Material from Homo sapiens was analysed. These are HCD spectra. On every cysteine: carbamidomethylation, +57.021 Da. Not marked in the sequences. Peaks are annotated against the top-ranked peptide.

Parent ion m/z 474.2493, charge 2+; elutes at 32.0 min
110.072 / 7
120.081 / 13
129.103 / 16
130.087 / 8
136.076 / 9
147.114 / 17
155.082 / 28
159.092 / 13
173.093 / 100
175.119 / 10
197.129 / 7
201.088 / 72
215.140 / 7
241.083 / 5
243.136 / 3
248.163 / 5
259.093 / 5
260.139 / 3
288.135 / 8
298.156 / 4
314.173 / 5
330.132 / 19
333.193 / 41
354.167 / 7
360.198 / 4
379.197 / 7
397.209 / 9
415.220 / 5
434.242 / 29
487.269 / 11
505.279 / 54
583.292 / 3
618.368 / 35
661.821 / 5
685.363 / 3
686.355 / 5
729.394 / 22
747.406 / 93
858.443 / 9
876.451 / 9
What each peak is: 129.103 is y1-H2O, 130.087 is y1-NH3, 147.114 is y1, 159.092 is imm. W, 173.093 is a2, 201.088 is b2, 215.140 is internal EI-CO, 241.083 is internal EE-H2O, 243.136 is internal EI, 259.093 is internal EE, 260.139 is internal TW-CO, 288.135 is internal TW, 314.173 is internal EIA, 330.132 is b3, 333.193 is y2, 415.220 is internal EIAT, 434.242 is y3, 487.269 is y4-H2O, 505.279 is y4, 618.368 is y5, 729.394 is y6-H2O, 747.406 is y6, 858.443 is y7-H2O, 876.451 is y7
Rank 1: AEEIATWK
Assignment confidence: confident
Modifications: none
Molecular formula: C43H66N10O14
Share of listed intensity explained: 82%
Bond coverage: 7 of 7
Organism: Homo sapiens
Precursor neutral mass: 946.484 Da